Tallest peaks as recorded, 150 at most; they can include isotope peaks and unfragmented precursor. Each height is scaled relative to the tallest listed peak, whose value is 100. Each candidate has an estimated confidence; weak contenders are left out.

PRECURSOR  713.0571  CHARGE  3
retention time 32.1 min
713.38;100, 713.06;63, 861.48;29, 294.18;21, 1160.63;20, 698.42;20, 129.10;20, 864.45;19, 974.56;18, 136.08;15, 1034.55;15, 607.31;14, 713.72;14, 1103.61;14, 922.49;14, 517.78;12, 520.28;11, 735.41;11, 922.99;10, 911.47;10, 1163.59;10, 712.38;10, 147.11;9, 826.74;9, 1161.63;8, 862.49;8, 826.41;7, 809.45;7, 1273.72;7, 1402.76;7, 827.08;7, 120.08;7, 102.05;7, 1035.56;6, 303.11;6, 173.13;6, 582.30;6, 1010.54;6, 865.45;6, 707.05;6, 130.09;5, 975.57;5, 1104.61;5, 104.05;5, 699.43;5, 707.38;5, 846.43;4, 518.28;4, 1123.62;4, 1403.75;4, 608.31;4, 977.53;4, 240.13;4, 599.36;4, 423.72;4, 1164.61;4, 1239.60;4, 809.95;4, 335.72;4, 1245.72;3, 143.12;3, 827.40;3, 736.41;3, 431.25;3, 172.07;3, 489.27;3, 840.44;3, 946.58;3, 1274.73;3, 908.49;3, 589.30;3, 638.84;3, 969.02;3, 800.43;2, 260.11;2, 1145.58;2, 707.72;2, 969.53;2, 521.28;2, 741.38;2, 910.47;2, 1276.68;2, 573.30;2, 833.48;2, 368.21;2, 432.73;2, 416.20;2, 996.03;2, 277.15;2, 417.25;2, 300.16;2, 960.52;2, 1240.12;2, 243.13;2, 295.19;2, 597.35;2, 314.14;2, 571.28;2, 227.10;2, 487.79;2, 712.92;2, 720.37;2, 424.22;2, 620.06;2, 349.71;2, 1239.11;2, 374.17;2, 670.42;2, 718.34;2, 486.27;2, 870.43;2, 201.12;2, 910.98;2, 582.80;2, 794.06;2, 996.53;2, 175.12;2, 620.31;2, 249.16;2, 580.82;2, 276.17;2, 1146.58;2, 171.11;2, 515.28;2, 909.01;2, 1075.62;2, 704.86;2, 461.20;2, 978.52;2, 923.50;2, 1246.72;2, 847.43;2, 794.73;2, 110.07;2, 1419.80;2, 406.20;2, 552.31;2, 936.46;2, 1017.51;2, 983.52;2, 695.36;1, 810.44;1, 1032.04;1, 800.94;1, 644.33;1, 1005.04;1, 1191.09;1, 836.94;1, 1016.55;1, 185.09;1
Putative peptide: SIERLVYLEGIEKSPEFK
Probability correct: 99%
Formula: C98H157N23O30
Theoretical neutral mass: 2136.1467 Da
Error: +1.3 ppm
Intensity explained: 68%
Source protein: Small ribosomal subunit protein uS2 (rpsB, B2UPX6)
Location: 110-127
Protein's organism: Akkermansia muciniphila
Measured neutral mass: 2136.149 Da
Fragment ions: 713.06 -> parent³⁺, 861.48 -> b7, 294.18 -> y2, 1160.63 -> b10, 698.42 -> b6, 129.10 -> y1-H2O, 864.45 -> y7, 974.56 -> b8, 136.08 -> imm(Y), 1034.55 -> y9, 607.31 -> y5, 1103.61 -> b9, 922.49 -> b16²⁺, 517.78 -> y9²⁺, 520.28 -> y4, 735.41 -> y6, 922.99 -> b16²⁺ isotope, 1163.59 -> y10, 147.11 -> y1, 1161.63 -> b10 isotope, 862.49 -> b7 isotope, 809.45 -> b14²⁺, 1273.72 -> b11, 1402.76 -> b12, 120.08 -> imm(F), 102.05 -> imm(E), 1035.56 -> y9 isotope, 173.13 -> a2, 582.30 -> y10²⁺, 865.45 -> y7 isotope, 707.05 -> parent-H2O³⁺, 130.09 -> y1-NH3, 975.57 -> b8 isotope, 1104.61 -> b9 isotope, 699.43 -> b6 isotope, 707.38 -> parent-H2O³⁺ isotope, 846.43 -> y7-H2O, 518.28 -> y9²⁺ isotope, 608.31 -> y5 isotope, 977.53 -> y8, 599.36 -> b5, 423.72 -> y7-H2O²⁺, 809.95 -> b14²⁺ isotope, 1245.72 -> a11, 143.12 -> GI-CO internal, 736.41 -> y6 isotope, 431.25 -> b7²⁺, 489.27 -> y8²⁺, 1274.73 -> b11 isotope, 589.30 -> y5-H2O, 638.84 -> y11²⁺, 969.02 -> y16²⁺, 800.43 -> b14-H2O²⁺, 1145.58 -> y10-H2O, 707.72 -> parent-H2O³⁺ 2nd isotope, 969.53 -> y16²⁺ isotope, 521.28 -> y4 isotope, 1276.68 -> y11, 573.30 -> y10-H2O²⁺, 833.48 -> a7, 368.21 -> y6²⁺, 432.73 -> y7²⁺, 996.03 -> b17²⁺, 277.15 -> y2-NH3, 300.16 -> LEG internal, 243.13 -> IE internal, 295.19 -> y2 isotope, 314.14 -> SPE internal, 227.10 -> PE internal, 487.79 -> b8²⁺, 720.37 -> y12²⁺, 424.22 -> y7-H2O²⁺ isotope, 349.71 -> b6²⁺, 374.17 -> PEF internal, 670.42 -> a6, 486.27 -> b4, 201.12 -> b2, 582.80 -> y10²⁺ isotope, 996.53 -> b17²⁺ isotope, 580.82 -> b10²⁺, 276.17 -> y2-H2O, 1146.58 -> y10-H2O isotope, 171.11 -> GI internal, 1075.62 -> a9, 461.20 -> SPEF internal, 923.50 -> b16²⁺ 2nd isotope, 1246.72 -> a11 isotope, 847.43 -> y7-H2O isotope, 406.20 -> y3-NH3, 552.31 -> b9²⁺, 1016.55 -> y9-H2O, 185.09 -> SP internal
Likely also present: NGMLVAQDFFRK, charge 2, m/z 713.37; its peaks: 172.07 -> b2, 303.11 -> b3, 416.20 -> b4, 597.35 -> y4, 712.38 -> y5, 840.44 -> y6, 911.47 -> y7, 1010.54 -> y8, 1123.62 -> y9

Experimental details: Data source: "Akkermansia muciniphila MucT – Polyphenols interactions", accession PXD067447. The origin of the sample is Akkermansia muciniphila ATCC BAA-835. Recorded for this sample: strain: MucT (ATCC BAA-835); material: cells; medium: basal medium; treatment: vehicle control; time: 12 h. Digest: trypsin. Fragmentation was carried out by HCD, with Orbitrap Exploris 480 as the instrument.